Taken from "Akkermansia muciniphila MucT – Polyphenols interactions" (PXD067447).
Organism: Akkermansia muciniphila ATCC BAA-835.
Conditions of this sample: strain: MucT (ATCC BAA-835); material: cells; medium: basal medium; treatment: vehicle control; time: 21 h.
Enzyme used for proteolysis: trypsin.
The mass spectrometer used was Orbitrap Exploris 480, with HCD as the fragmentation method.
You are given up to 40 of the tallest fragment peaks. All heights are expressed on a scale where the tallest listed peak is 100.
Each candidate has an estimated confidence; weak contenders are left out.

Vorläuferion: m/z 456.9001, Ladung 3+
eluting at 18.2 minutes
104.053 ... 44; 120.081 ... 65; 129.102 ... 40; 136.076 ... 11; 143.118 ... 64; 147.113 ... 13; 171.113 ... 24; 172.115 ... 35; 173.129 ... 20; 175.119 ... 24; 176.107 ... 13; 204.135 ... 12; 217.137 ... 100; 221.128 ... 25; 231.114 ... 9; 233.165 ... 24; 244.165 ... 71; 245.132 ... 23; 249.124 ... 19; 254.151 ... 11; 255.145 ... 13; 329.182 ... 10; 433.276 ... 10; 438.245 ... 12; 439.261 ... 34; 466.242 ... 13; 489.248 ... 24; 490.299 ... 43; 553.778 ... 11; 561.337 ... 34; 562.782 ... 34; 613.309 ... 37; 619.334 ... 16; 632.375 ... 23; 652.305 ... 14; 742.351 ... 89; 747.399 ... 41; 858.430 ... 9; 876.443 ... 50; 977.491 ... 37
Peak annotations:
104.053: imm. M
120.081: imm. F
129.102: y_1-H2O
147.113: y_1
217.137: a_2
221.128: internal FT-CO
231.114: internal FT-H2O
245.132: b_2
249.124: internal FT
433.276: y_4
489.248: y_10++
490.299: y_5
553.778: y_11-H2O++
561.337: y_6
562.782: y_11++
632.375: y_7
747.399: y_8
858.430: y_9-H2O
876.443: y_9
977.491: y_10
Top candidate: MLFTEDAAGSAKK, probability 0.99
Calculated monoisotopic mass: 1367.6755 Da
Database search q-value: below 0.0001
Precursor neutral mass: 1367.678 Da